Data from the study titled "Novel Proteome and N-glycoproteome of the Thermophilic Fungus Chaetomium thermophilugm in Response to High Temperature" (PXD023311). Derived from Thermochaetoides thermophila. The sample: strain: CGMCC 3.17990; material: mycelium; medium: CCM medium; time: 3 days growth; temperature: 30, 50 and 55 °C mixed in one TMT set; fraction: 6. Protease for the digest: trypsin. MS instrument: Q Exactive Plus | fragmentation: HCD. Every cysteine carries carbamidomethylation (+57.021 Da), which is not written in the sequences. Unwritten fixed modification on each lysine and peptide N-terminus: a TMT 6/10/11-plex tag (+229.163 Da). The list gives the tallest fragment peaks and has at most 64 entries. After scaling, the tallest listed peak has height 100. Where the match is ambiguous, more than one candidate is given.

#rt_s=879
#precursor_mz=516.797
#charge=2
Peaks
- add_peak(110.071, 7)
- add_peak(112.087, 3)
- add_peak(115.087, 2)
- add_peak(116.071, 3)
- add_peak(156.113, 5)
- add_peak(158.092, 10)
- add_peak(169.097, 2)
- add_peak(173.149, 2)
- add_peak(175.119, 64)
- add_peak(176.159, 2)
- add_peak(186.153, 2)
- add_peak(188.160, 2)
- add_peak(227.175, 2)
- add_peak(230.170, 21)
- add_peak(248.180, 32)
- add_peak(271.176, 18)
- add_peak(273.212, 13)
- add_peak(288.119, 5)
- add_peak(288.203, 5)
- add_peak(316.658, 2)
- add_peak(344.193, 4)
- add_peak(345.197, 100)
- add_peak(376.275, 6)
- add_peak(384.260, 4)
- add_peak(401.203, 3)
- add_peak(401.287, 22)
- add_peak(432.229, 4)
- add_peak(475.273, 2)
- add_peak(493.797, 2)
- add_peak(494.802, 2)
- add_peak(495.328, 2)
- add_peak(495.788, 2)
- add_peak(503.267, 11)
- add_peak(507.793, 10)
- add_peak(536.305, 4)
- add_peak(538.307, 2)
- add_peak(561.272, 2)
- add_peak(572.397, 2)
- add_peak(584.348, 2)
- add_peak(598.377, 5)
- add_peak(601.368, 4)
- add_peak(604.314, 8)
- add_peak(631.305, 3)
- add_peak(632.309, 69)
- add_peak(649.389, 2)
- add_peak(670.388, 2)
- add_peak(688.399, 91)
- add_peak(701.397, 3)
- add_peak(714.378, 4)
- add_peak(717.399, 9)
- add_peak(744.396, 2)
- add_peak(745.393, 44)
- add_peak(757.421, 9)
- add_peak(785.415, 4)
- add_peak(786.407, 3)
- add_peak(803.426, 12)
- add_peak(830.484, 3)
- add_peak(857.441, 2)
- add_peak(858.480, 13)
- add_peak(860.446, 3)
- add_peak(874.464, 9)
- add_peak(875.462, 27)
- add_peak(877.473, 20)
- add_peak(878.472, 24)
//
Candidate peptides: {"DSAELIR": 0.40, "SDAEILR": 0.35}
Peak labels for the first candidate: 345.197 is b1, 688.399 is y6, 632.309 is b4, 175.119 is y1, 745.393 is b5, 401.287 is y3, 230.170 is whole tag, 271.176 is y2-NH3, 858.480 is b6, 503.267 is b3, 158.092 is y1-NH3, 507.793 is p-H2O^2, 717.399 is a5, 604.314 is a4, 288.119 is int(SAE), 288.203 is y2, 432.229 is b2, 384.260 is y3-NH3, 601.368 is y5, 112.087 is imm. R-NH3, 401.203 is int(SAEL), 830.484 is a6, 227.175 is int(LI), 670.388 is y6-H2O, 475.273 is a3